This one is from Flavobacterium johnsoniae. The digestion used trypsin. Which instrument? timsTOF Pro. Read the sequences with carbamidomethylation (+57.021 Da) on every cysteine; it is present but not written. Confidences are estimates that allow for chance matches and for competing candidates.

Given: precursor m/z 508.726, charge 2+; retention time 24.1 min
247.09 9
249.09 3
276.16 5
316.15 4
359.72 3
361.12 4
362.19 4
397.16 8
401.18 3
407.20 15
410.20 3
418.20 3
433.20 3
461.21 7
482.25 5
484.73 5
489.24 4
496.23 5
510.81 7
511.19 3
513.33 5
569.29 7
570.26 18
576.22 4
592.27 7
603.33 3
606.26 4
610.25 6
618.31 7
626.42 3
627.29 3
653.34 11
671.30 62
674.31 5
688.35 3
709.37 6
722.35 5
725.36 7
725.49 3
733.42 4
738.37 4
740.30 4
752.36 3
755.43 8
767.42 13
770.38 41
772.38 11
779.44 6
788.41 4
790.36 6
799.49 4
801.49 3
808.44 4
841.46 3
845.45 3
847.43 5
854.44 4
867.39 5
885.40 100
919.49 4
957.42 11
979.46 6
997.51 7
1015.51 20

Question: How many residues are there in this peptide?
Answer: Number of residues: 8.

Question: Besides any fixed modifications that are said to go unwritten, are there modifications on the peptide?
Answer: No reportable modification.

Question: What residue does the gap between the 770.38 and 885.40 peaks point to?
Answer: The gap comes to 115.02. The residue that fits is aspartate (D), residue mass 115.03.

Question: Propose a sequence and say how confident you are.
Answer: MDVTYMEK
Estimated probability: 99%

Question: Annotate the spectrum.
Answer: 407.20 = y3, 570.26 = y4, 671.30 = y5, 770.38 = y6, 885.40 = y7, 610.25 = b5, 752.36 = y6-H2O, 867.39 = y7-H2O, 316.15 = int DVT

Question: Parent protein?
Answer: Hypothetical lipoprotein (Fjoh_0561, A5FMH4), residues 51 to 58.

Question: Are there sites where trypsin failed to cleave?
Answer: Missed cleavages: none.